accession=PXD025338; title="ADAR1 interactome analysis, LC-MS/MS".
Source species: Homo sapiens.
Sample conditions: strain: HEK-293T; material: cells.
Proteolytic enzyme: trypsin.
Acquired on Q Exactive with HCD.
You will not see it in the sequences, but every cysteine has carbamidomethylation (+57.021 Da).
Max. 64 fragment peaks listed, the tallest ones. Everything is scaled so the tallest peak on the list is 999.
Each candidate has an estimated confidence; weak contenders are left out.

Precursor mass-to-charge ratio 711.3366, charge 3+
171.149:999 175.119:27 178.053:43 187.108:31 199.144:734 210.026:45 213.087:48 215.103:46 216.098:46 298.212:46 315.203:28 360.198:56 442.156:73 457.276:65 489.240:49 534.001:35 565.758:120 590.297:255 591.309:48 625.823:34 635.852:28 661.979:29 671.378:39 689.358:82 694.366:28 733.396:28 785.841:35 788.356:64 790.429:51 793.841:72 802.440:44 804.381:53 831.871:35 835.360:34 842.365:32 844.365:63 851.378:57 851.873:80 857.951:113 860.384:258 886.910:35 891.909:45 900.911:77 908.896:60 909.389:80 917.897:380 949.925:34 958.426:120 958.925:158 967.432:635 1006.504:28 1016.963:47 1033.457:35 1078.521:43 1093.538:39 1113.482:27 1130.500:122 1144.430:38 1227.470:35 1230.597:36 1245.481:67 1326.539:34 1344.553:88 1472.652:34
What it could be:
  VVVDGSGQCHSTDTVKNTLD, probability 0.99
Modifications: only the fixed ones | Monoisotopic mass: 2130.9852 Da | Precursor mass error: +1.3 ppm | Explained intensity: 65% | Bond coverage: 10 of 19 | Protein's organism: Homo sapiens | Observed mass: 2130.988 Da | Cleavage: one end was not made by the enzyme | Order not shown by the fragments: G7-C9, T12-D13, T14-D20
Ions assigned:
171.149 999 a2
175.119 27 none
178.053 43 none
187.108 31 internal VD-CO
199.144 734 b2
210.026 45 none
213.087 48 none
215.103 46 internal VD
216.098 46 internal NT
298.212 46 b3
315.203 28 none
360.198 56 none
442.156 73 none
457.276 65 internal KNTL
489.240 49 none
534.001 35 none
565.758 120 none
590.297 255 none
591.309 48 none
625.823 34 none
635.852 28 none
661.979 29 none
671.378 39 y6-H2O
689.358 82 none
694.366 28 none
733.396 28 none
785.841 35 none
788.356 64 y14(2+)
790.429 51 y7
793.841 72 none
802.440 44 none
804.381 53 none
831.871 35 y15(2+)
835.360 34 none
842.365 32 none
844.365 63 none
851.378 57 y16-H2O(2+)
851.873 80 y16-NH3(2+)
857.951 113 none
860.384 258 y16(2+)
886.910 35 none
891.909 45 none
900.911 77 none
908.896 60 y17-H2O(2+)
909.389 80 y17-NH3(2+)
917.897 380 y17(2+)
949.925 34 none
958.426 120 y18-H2O(2+)
958.925 158 y18-NH3(2+)
967.432 635 y18(2+)
1006.504 28 y9
1016.963 47 y19(2+)
1033.457 35 none
1078.521 43 none
1093.538 39 y10
1113.482 27 none
1130.500 122 none
1144.430 38 none
1227.470 35 none
1230.597 36 y11
1245.481 67 none
1326.539 34 none
1344.553 88 none
1472.652 34 none